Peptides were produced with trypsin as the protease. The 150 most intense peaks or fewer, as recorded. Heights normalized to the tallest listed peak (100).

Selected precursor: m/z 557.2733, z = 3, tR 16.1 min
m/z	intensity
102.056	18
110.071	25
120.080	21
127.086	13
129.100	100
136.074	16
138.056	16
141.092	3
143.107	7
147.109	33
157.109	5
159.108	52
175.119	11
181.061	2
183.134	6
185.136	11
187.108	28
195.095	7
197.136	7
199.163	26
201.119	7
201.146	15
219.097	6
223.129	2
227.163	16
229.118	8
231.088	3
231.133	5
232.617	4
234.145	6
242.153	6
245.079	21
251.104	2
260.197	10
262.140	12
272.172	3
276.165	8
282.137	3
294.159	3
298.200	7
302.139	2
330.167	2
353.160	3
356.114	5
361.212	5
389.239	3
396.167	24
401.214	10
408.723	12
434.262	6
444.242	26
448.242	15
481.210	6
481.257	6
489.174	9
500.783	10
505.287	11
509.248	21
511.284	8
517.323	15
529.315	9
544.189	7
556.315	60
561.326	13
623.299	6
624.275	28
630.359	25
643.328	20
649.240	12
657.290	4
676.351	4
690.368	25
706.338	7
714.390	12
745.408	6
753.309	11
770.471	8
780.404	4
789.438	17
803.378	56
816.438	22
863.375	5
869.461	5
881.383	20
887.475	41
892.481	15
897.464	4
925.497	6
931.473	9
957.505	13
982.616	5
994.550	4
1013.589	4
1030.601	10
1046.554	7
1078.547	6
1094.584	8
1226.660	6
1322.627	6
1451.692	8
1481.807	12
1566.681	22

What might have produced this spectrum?
HGSNIDEQVEISVDK
Conf.: 99%

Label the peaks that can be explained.
102.056 immonium E, 110.071 immonium H, 262.140 y2+, 361.212 y3+, 396.167 b4+, 448.242 y4+, 481.257 a5+, 509.248 b5+, 561.326 y5+, 624.275 b6+, 690.368 y6+, 753.309 b7+, 789.438 y7+, 863.375 b8-H2O+, 881.383 b8+

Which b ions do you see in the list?
b4, b5, b6, b7 and b8.

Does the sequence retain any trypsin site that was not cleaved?
Zero.

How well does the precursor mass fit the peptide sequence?
The deviation from the calculated m/z of 557.2724 is +1.5 ppm.